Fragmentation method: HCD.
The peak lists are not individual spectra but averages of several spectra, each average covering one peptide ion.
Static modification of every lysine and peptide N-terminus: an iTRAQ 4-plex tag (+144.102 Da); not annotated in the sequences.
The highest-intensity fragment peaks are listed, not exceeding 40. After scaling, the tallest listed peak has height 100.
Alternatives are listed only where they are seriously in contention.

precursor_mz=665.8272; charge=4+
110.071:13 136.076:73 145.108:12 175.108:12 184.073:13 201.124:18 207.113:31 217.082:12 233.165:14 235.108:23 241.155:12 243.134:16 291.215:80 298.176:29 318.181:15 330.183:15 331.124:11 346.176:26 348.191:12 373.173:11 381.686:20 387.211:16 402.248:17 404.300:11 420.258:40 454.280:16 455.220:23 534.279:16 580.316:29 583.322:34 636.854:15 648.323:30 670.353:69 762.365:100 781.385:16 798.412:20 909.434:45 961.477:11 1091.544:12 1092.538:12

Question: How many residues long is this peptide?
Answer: A total of 19 residues.

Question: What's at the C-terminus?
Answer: Lysine, K.

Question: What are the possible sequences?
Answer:
* QNFNNFLSFLSENYQSYEK	0.99

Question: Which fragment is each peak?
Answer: [(762.365, "b5"), (291.215, "y1"), (136.076, "imm Y"), (670.353, "y4"), (909.434, "b6"), (420.258, "y2"), (583.322, "y3"), (207.113, "internal SF-28"), (648.323, "b4"), (235.108, "internal SF"), (798.412, "y5"), (201.124, "internal LS"), (402.248, "y2-18"), (781.385, "y5-17"), (387.211, "b2"), (534.279, "b3"), (330.183, "internal FLS-18"), (348.191, "internal FLS"), (217.082, "internal SE"), (145.108, "whole tag"), (1092.538, "b8-18 isotope"), (1091.544, "b8-18"), (961.477, "y6"), (331.124, "internal SEN")]

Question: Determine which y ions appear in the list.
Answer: y1, y2, y3, y4, y5 and y6.

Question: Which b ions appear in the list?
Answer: b2, b3, b4, b5 and b6.